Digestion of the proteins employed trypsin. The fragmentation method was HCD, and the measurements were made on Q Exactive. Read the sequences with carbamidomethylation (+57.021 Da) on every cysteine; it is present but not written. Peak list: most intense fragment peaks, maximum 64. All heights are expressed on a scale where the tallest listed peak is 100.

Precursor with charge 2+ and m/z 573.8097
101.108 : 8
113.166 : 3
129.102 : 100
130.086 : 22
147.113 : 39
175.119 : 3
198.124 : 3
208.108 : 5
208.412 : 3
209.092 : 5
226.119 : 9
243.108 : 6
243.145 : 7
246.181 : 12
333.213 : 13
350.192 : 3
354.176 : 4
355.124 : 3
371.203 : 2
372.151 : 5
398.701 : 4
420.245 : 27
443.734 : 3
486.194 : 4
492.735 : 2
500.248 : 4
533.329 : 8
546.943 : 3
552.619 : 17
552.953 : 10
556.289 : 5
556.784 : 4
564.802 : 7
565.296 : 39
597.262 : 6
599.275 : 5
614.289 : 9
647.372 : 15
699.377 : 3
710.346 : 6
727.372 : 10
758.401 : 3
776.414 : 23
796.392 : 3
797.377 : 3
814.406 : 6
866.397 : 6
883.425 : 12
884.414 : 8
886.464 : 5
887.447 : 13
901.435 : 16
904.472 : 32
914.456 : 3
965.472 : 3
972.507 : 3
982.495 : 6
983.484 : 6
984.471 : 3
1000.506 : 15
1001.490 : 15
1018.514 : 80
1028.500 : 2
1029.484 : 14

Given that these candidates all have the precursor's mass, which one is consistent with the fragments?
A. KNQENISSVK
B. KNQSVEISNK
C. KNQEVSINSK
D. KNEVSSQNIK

A
Matching b and y ions: 17 for A, 9 for B, 9 for C and 5 for D.

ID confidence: very strong
Labelled peaks: y1 (147.113); y2 (246.181); y3 (333.213); y4 (420.245); y5 (533.329); y6 (647.372); y7 (776.414); y8 (904.472); y9 (1018.514); b2 (243.145); b3 (371.203); b4 (500.248); b5 (614.289); b6 (727.372); b7 (814.406); b8 (901.435); b9 (1000.506); y1-H2O (129.102); y1-NH3 (130.086); y7-H2O (758.401); y8-H2O (886.464); y8-NH3 (887.447); y8-H2O++ (443.734); y9-NH3 (1001.490); b2-NH3 (226.119); b3-NH3 (354.176); b5-NH3 (597.262); b6-NH3 (710.346); b7-H2O (796.392); b7-NH3 (797.377); b7-H2O++ (398.701); b8-H2O (883.425); b8-NH3 (884.414); b9-H2O (982.495); b9-NH3 (983.484); a1 (101.108); a6 (699.377); a9 (972.507); prec-H2O++ (564.802); prec-NH3++ (565.296); int(NQ) (243.108); int(NQE) (372.151); int(NQEN) (486.194)